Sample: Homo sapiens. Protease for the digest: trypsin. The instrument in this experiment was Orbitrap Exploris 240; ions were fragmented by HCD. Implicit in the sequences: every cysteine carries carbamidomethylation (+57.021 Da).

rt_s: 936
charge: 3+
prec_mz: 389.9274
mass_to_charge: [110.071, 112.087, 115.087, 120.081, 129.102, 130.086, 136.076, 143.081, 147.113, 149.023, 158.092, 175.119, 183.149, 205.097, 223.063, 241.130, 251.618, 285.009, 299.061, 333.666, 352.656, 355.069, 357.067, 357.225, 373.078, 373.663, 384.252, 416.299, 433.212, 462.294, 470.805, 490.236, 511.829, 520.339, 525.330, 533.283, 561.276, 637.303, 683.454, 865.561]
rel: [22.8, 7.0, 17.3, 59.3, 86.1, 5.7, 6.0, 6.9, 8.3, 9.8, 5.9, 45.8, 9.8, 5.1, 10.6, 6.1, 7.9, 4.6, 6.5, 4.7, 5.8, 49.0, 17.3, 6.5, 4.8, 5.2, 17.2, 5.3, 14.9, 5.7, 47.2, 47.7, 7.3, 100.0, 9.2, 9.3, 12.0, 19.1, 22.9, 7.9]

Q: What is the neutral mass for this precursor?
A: 1166.760 Da [(m/z − 1.00728) × 3].

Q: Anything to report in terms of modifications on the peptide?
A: No, nothing to report.

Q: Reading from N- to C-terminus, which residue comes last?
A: Arginine, symbol R.

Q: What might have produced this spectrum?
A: KVTRPAVLKR
Probability: 99%

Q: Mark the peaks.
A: 112.087 [immonium R-NH3], 158.092 [y1-NH3], 175.119 [y1], 357.225 [int(VTR)], 384.252 [p-NH3 3+], 416.299 [y3], 462.294 [y8-NH3 2+], 470.805 [y8 2+], 511.829 [y9-NH3 2+], 520.339 [y9 2+], 683.454 [y6], 865.561 [b8]

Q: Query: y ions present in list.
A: y1, y3, y6, y8 and y9.

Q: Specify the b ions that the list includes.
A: b8.

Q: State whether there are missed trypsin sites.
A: 2 missed: after K1 and K9.